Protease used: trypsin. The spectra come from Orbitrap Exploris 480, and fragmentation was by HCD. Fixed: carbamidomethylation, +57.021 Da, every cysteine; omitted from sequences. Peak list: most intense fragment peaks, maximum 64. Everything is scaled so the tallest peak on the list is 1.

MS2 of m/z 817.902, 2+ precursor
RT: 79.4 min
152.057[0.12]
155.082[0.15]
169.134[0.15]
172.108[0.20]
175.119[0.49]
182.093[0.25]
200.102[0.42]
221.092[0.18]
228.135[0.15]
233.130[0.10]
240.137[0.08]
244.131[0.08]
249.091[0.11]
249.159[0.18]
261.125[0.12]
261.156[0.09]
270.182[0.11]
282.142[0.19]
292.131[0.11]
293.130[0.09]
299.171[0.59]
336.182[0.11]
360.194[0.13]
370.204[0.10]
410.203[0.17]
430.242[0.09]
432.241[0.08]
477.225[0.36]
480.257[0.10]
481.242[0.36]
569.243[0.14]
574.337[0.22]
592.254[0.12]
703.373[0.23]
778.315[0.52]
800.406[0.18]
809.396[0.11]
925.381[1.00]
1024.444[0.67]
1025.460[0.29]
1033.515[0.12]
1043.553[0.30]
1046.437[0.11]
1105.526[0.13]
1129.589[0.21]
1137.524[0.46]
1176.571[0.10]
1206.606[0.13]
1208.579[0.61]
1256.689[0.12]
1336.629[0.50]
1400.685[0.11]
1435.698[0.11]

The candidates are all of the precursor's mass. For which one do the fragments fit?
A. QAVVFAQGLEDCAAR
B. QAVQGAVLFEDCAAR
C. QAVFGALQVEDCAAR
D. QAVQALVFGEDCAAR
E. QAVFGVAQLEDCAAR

D, namely QAVQALVFGEDCAAR.

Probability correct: 0.99
Fragment annotation:
  175.12 y1
  477.23 y4
  592.25 y5
  778.32 y7
  925.38 y8
  1024.44 y9
  1137.52 y10
  1208.58 y11
  1336.63 y12
  1435.70 y13
  200.10 b2
  299.17 b3
  1043.55 b10
  182.09 b2-18
  282.14 b3-17
  410.20 b4-17
  480.26 b5-18
  481.24 b5-17
  172.11 a2
  809.40 parent-17^2
  228.14 internal VQ